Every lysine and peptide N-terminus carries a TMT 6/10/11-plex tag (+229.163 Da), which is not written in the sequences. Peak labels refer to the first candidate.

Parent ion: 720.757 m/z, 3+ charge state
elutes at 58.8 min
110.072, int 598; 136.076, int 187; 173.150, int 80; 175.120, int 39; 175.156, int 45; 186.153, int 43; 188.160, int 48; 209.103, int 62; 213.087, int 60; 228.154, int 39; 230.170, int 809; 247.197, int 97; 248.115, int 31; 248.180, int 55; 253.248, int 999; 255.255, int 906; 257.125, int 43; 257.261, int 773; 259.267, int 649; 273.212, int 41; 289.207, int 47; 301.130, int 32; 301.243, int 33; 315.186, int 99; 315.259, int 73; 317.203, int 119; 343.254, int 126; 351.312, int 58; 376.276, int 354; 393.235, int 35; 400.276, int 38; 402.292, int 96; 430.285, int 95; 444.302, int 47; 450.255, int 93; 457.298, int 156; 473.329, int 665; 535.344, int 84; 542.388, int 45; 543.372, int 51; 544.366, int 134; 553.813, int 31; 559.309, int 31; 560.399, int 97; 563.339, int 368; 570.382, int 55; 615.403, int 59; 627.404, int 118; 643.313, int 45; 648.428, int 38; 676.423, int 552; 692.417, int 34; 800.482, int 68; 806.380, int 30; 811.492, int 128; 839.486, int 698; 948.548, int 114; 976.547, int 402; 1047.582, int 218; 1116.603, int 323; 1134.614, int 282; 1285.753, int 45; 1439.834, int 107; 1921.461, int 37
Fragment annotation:
ion	m/z
y1	376.276
y2	473.329
y3	544.366
y4	615.403
y6	800.482
b1	393.235
b2	450.255
b3	563.339
b4	676.423
b5	839.486
b6	976.547
b7	1047.582
b8	1134.614
b8-H2O	1116.603
a3	535.344
a4	648.428
a5	811.492
a6	948.548
internal-HA	209.103
internal-GQA	257.125
internal-YH	301.130
immonium H	110.072
immonium Y	136.076
cleaved tag	230.170
Shortlist: {"YGLIYHASLIGQAAPK": "confident, 99%"}
Mods: only the fixed ones; Molecular formula: C96[13C]8H164N22[15N]2O25; Share of listed intensity explained: 53%; Cleavages seen: 13 of 15; Order not fixed by the main ion series: G11-Q12

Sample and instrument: The sample under study is from Lathyrus oleraceus subsp. oleraceus. Conditions of this sample: material: seed protein isolate. Enzyme: trypsin. Spectra from Q Exactive.